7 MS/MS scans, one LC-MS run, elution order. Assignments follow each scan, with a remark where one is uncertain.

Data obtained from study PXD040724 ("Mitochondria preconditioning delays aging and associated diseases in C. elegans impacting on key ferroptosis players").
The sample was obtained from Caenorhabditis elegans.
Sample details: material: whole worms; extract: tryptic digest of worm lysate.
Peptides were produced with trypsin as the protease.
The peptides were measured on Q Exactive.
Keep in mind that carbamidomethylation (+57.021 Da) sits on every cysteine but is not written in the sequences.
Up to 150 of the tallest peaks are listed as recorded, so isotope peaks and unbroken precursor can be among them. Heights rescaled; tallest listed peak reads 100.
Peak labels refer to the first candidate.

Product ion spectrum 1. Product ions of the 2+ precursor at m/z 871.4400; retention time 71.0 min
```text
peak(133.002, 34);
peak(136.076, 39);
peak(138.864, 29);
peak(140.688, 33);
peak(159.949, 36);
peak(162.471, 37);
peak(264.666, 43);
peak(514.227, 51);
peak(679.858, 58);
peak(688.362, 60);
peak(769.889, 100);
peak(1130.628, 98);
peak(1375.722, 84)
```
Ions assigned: [(1130.628, "y11"), (1375.722, "y14"), (688.362, "y14 2+"), (769.889, "y15 2+"), (679.858, "y14-NH3 2+"), (136.076, "imm Y")]
Suggested sequence: TTYGGMSGSAIRPIAMK as its M+1 isotope 0.60 / another sequence or form 0.40

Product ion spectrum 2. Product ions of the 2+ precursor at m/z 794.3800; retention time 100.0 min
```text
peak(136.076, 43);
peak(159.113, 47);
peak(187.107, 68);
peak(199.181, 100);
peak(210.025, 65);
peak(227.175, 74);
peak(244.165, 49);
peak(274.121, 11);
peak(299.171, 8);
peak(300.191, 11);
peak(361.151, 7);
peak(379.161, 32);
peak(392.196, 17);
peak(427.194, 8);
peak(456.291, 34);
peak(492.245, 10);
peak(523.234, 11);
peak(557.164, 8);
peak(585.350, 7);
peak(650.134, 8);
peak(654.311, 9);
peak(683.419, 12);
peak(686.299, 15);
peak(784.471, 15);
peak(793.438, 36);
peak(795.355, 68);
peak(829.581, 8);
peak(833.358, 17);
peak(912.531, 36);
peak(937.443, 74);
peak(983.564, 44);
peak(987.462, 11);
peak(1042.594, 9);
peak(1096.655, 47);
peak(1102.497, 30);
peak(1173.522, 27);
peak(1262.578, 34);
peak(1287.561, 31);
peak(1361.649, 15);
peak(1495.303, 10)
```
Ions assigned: [(392.196, "y4"), (523.234, "y5"), (686.299, "y6"), (987.462, "y9"), (1102.497, "y10"), (1173.522, "y11"), (1287.561, "y12"), (187.107, "b2"), (300.191, "b3"), (159.113, "a2"), (299.171, "INA internal"), (136.076, "imm Y")]
Suggested sequence: SVINADSTLYMGGMK as its M+1 isotope 0.98
Modified residues: none; Calculated mass: 1585.7480 Da; Explained intensity: 27%; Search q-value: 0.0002

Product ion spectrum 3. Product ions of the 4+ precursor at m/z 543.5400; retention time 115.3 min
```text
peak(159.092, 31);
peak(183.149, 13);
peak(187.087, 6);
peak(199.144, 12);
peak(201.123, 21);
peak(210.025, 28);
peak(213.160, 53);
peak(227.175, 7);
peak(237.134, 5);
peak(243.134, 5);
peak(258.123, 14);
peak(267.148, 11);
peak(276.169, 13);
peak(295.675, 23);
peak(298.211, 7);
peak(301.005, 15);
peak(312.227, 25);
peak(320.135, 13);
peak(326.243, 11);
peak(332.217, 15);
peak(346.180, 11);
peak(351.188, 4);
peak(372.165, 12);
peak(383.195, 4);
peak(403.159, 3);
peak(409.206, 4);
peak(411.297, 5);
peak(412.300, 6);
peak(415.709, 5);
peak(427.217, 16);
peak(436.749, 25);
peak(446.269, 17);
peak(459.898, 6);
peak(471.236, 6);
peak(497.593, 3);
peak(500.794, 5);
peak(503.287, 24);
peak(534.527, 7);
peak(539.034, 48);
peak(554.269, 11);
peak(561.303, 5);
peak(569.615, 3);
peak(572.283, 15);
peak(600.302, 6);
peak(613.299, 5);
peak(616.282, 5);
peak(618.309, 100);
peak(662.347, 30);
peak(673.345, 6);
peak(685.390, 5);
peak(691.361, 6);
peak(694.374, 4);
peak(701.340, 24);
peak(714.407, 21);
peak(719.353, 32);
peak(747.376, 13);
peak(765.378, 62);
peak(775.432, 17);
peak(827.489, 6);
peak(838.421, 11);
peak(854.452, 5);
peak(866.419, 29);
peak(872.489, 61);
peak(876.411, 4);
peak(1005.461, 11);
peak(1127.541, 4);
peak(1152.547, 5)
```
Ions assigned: [(446.269, "y3"), (561.303, "y4"), (662.347, "y5"), (775.432, "y6"), (872.489, "y7"), (436.749, "y7 2+"), (500.794, "y8 2+"), (765.378, "b7"), (383.195, "b7 2+"), (694.374, "y11-H2O 2+"), (320.135, "b3-H2O"), (747.376, "b7-H2O"), (876.411, "b8-H2O"), (1005.461, "b9-H2O"), (1152.547, "b10-H2O"), (539.034, "parent-NH3 4+"), (403.159, "TDW internal"), (427.217, "PLTD internal"), (613.299, "PLTDW internal"), (159.092, "imm W")]
Suggested sequence: EAHKGLEEEFKPLTDWLK as its M+1 isotope 0.90
Modified residues: none; Calculated mass: 2169.1106 Da; Explained intensity: 36%; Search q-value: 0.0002

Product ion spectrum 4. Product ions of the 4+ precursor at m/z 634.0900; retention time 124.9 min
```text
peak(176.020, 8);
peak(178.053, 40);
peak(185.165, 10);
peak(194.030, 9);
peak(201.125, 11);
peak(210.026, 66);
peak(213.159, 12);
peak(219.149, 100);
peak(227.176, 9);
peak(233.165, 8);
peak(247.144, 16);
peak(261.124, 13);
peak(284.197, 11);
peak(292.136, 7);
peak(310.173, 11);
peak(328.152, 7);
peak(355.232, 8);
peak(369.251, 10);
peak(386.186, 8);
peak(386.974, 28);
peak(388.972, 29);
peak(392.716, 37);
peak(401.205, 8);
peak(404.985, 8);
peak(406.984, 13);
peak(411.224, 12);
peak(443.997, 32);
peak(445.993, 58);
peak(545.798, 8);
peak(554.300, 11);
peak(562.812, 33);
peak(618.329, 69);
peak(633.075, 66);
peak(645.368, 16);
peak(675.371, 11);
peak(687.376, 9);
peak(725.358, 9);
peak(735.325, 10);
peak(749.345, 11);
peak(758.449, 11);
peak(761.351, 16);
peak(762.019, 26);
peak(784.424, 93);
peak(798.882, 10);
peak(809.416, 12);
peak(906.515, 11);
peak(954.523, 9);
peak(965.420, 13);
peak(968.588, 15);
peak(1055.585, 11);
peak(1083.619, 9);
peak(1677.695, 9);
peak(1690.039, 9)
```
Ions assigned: [(310.173, "y2"), (411.224, "y3"), (687.376, "y5"), (784.424, "y6"), (392.716, "y6 2+"), (954.523, "y8"), (1055.585, "y9"), (906.515, "b7"), (554.300, "b9 2+"), (618.329, "b10 2+"), (545.798, "b9-NH3 2+"), (809.416, "b14-H2O 2+"), (401.205, "IETG internal")]
Suggested sequence: KLWEHIVSNQIETGLPYITYK as its M+1 isotope 0.85 / another sequence or form 0.15
Modified residues: none; Calculated mass: 2531.3424 Da; Explained intensity: 27%; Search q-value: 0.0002

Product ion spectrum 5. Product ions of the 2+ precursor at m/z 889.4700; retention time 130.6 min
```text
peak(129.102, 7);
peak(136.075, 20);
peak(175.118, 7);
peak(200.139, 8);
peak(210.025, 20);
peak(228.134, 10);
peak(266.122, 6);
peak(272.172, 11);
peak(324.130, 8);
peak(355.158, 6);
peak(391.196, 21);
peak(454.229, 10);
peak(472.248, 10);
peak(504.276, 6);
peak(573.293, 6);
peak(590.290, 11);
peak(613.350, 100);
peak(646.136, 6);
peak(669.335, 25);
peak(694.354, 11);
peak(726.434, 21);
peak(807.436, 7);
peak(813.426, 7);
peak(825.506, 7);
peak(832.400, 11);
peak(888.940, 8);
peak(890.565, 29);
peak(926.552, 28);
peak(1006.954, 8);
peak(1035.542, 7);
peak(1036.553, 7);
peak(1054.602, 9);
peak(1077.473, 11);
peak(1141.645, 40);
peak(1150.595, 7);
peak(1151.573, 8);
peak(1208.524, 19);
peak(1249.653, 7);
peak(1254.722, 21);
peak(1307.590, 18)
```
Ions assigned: [(175.118, "y1"), (272.172, "y2"), (613.350, "y5"), (726.434, "y6"), (825.506, "y7"), (926.552, "y8"), (1054.602, "y9"), (1141.645, "y10"), (1254.722, "y11"), (136.075, "imm Y")]
Suggested sequence: GNSTYLSQTVIPMLPR as its M+1 isotope 0.90 / GN(deam)STYLSQTVIPMLPR 0.10
The extra dalton could be deamidation or an isotope peak.
Modified residues: none; Calculated mass: 1775.9240 Da; Explained intensity: 45%; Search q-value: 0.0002

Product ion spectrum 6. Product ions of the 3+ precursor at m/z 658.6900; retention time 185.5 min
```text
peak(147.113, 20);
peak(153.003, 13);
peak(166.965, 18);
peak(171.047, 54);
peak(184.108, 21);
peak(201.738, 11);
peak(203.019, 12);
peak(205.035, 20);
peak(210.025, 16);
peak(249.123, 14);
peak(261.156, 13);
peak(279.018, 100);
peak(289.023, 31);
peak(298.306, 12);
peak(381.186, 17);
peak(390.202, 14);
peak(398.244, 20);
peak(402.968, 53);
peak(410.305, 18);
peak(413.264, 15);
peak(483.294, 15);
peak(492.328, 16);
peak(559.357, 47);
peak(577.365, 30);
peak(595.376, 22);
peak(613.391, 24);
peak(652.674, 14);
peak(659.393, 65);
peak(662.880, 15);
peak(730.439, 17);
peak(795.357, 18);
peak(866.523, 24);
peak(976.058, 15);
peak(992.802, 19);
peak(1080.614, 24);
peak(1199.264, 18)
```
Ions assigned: [(147.113, "y1"), (559.357, "y4"), (398.244, "y6 2+"), (866.523, "y7"), (483.294, "y8 2+"), (1080.614, "y9"), (662.880, "y11 2+"), (652.674, "parent-NH3 3+"), (390.202, "LFE internal")]
Suggested sequence: QMLFEMIDVAHVWLLK as its M+1 isotope 0.90
Modified residues: none; Calculated mass: 1972.0314 Da; Explained intensity: 22%; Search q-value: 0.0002

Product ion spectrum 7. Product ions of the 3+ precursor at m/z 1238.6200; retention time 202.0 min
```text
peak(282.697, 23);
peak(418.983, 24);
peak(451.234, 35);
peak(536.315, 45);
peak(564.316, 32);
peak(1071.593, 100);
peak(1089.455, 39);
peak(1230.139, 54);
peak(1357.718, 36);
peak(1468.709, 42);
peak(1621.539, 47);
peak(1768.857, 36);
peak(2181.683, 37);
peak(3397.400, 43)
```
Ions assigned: [(1071.593, "y9"), (1357.718, "y12"), (451.234, "b4"), (564.316, "b5")]
Suggested sequence: VFFGIVDYEDAPQIFQQMNLNTAPILYHFGPK as its M+1 isotope 0.20 / VFFGIVDYEDAPQIFQQMN(deam)LNTAPILYHFGPK 0.15 / VFFGIVDYEDAPQIFQQ(deam)MNLNTAPILYHFGPK 0.05 / VFFGIVDYEDAPQIFQ(deam)QMNLNTAPILYHFGPK 0.05 / another sequence or form 0.55
The extra dalton could be deamidation or an isotope peak.